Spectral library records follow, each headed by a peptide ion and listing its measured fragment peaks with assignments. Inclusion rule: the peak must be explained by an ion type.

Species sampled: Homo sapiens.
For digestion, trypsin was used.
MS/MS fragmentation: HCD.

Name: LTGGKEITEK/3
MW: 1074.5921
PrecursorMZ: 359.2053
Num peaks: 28
129.102 69 y(1)-H2O
130.086 26 y(1)-NH3
131.082 6 TG-CO internal
147.113 37 y(1)
159.077 8 TG internal
186.124 13 GK internal
187.144 32 a(2)
215.139 14 b(2)
258.145 19 y(2)-H2O
276.156 14 y(2)
344.190 7 TGGK internal
365.703 6 y(6)-NH3++
372.188 11 GGKE internal
374.216 9 y(6)++
377.203 26 y(3)
402.727 19 y(7)++
422.232 9 y(8)-H2O++
431.238 89 y(8)++
472.756 17 y(9)-H2O++
481.762 100 y(9)++
490.287 19 y(4)
568.310 6 b(6)-H2O
586.319 14 b(6)
601.319 10 y(5)-H2O
619.330 39 y(5)
747.424 7 y(6)
804.447 11 y(7)
861.467 8 y(8)
Estimated probability: 0.99

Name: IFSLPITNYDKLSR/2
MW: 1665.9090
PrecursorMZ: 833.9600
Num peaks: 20
120.081 21 imm. F
136.076 4 imm. Y
175.119 17 y(1)
183.150 28 LP-CO internal
211.145 7 LP internal
216.099 4 TN internal
233.166 51 a(2)
235.109 5 FS internal
261.160 54 b(2)
330.182 58 b(3)-H2O
348.193 47 b(3)
498.760 6 y(8)++
503.330 37 y(4)
603.828 23 y(10)++
781.416 6 y(6)
895.460 6 y(7)
996.508 32 y(8)
1109.595 5 y(9)
1189.629 6 y(10)-NH3
1206.649 100 y(10)
Estimated probability: 0.99

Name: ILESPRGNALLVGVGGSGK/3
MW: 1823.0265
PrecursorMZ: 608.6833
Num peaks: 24
129.102 42 y(1)-H2O
130.086 9 y(1)-NH3
147.113 15 y(1)
199.181 96 a(2)
204.135 28 y(2)
227.175 33 b(2)
291.166 24 y(3)
348.188 20 y(4)
405.209 71 y(5)
504.278 23 y(6)
561.300 100 y(7)
660.367 49 y(8)
734.917 15 y(16)++
773.453 20 y(9)
790.430 9 y(17)-H2O++
799.436 31 y(17)++
855.982 12 y(18)++
910.509 26 a(9)
938.506 58 b(9)
1023.594 16 a(10)
1051.591 42 b(10)
1136.679 11 a(11)
1164.674 14 b(11)
1165.673 18 b(11) iso1
Estimated probability: 0.99